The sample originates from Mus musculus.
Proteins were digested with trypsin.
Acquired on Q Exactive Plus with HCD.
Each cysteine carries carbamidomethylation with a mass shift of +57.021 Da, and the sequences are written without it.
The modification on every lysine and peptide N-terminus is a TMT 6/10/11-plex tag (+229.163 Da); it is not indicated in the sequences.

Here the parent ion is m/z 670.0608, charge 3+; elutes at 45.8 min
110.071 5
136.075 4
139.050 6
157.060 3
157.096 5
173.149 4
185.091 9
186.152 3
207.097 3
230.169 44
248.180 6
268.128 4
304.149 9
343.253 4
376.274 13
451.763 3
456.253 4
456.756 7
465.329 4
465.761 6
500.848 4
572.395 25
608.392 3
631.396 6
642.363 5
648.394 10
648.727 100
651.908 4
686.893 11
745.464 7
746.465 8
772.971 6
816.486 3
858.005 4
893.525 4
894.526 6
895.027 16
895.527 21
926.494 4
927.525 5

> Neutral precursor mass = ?
2007.161 Da [(m/z − 1.00728) × 3].

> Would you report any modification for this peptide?
Yes. Modification list: oxidation on M1.

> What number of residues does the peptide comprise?
12 residues.

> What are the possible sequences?
M(+15.99)SLESSQAKPVK
Chance of being right: 99%

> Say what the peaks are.
230.17,tag ion
376.27,y1+
465.33,y4++
500.85,y5++
572.40,y3+
608.39,y7++
642.36,b4-CH4SO+
648.73,p-CH4SO+++
651.91,y8++
772.97,y10++
816.49,y11++

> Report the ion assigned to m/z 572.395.
The peak at m/z 572.395 belongs to y3+, i.e. the last 3 residues (PVK), charge 1+.